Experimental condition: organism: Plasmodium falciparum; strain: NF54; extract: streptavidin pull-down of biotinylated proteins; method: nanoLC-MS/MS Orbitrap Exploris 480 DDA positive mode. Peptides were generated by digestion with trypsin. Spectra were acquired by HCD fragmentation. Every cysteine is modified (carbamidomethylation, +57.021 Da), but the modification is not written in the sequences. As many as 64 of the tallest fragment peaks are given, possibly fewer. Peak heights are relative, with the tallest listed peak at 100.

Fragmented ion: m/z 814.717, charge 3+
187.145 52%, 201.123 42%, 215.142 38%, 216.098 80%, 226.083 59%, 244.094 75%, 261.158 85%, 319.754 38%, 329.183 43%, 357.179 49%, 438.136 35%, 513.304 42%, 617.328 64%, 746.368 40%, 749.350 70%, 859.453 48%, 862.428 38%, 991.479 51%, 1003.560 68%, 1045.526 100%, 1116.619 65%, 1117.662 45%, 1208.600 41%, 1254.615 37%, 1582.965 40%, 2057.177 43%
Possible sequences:
- KNEYDVLENEYDALENELNK (good)
Elemental formula: C105H160N26O41; Share of listed intensity explained: 42%; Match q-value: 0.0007; Neutral mass: 2441.129 Da; Order taken from the database: K1-V6, N9-E10, D12-A13, N16-L18, N19-K20
Annotation: y9 at 1045.526, y2 at 261.158, b6 at 749.350, y5 at 617.328, b8 at 991.479, internal LEN at 357.179, y7 at 859.453, y10 at 1208.600, y6 at 746.368, b7 at 862.428